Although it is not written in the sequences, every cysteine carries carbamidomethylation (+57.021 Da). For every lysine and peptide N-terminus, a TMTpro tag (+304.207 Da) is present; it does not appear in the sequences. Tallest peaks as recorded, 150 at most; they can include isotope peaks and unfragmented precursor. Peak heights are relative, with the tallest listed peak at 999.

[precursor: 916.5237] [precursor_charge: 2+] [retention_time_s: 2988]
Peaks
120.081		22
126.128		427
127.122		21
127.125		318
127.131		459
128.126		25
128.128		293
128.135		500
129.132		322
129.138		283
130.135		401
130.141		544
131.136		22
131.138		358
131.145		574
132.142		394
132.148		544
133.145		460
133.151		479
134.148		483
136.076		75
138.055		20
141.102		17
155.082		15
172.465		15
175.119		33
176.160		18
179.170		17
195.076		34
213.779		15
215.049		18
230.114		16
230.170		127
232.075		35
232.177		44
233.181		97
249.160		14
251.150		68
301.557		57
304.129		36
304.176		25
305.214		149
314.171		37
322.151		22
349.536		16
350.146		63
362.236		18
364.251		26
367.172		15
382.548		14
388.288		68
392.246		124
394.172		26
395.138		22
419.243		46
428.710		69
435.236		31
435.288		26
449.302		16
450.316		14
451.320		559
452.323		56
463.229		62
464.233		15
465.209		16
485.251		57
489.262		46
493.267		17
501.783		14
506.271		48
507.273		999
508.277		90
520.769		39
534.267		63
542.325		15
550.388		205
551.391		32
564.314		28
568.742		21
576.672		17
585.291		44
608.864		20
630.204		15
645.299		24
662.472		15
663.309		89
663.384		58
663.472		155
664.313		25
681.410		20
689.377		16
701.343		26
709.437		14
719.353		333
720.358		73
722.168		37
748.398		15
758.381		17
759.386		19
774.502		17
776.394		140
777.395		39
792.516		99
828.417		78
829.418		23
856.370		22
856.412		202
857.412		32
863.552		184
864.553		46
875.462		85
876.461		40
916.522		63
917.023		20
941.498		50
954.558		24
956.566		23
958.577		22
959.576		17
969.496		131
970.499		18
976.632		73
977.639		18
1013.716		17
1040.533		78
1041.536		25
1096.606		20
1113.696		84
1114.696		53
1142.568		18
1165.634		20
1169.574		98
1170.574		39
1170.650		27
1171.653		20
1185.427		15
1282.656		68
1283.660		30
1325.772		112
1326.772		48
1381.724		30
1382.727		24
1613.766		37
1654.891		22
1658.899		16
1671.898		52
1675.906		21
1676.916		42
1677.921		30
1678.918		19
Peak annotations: 451.320 = y1 +K | 550.388 = y2 +V | 663.472 = y3 +L | 792.516 = y4 +E | 863.552 = y5 +A | 976.632 = y6 +L | 1113.696 = y7 +H | 1325.772 = y9 +PD | 392.246 = b1 +S | 507.273 = b2 +D | 719.353 = b4 +PD | 856.412 = b5 +H | 428.710 = b5²⁺ | 969.496 = b6 +L | 485.251 = b6²⁺ | 1040.533 = b7 +A | 520.769 = b7²⁺ | 1169.574 = b8 +E | 585.291 = b8²⁺ | 1282.656 = b9 +L | 1381.724 = b10 +V | 774.502 = y4-H2O | 489.262 = b2-H2O | 701.343 = b4-H2O | 364.251 = a1 | 828.417 = a5 | 941.498 = a6 | 916.522 = precursor²⁺ | 251.150 = internal-HL | 314.171 = internal-LAE | 350.146 = internal-PDH | 463.229 = internal-PDHL | 534.267 = internal-PDHLA | 663.309 = internal-PDHLAE | 305.214 = tag ion | 126.128 = tag reporter | 127.122 = tag reporter | 127.125 = tag reporter | 127.131 = tag reporter | 128.126 = tag reporter | 128.128 = tag reporter | 128.135 = tag reporter | 129.132 = tag reporter | 129.138 = tag reporter | 130.135 = tag reporter | 130.141 = tag reporter | 131.136 = tag reporter | 131.138 = tag reporter | 131.145 = tag reporter | 132.142 = tag reporter | 132.148 = tag reporter | 133.145 = tag reporter | 133.151 = tag reporter | 134.148 = tag reporter | 452.323 = y1 isotope | 464.233 = internal-PDHL isotope | 508.277 = b2 isotope | 551.391 = y2 isotope | 664.313 = internal-PDHLAE isotope | 720.358 = b4 isotope | 829.418 = a5 isotope | 857.412 = b5 isotope | 864.553 = y5 isotope | 917.023 = precursor²⁺ isotope | 970.499 = b6 isotope | 977.639 = y6 isotope | 1041.536 = b7 isotope | 1114.696 = y7 isotope | 1170.574 = b8 isotope | 1283.660 = b9 isotope | 1326.772 = y9 isotope | 1382.727 = b10 isotope
Matches:
1. SDPDHLAELVK: 99%
Theoretical neutral mass: 1831.0337 Da
Error: -0.4 ppm
Explained intensity: 84%
Cleavages seen: 9 of 10
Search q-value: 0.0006
Observed mass: 1831.033 Da
Order not shown by the fragments: P3-D4

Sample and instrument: Sample source (organism): Rattus norvegicus. Peptides were generated by digestion with trypsin. Mass spectrometer Orbitrap Fusion, fragmentation HCD.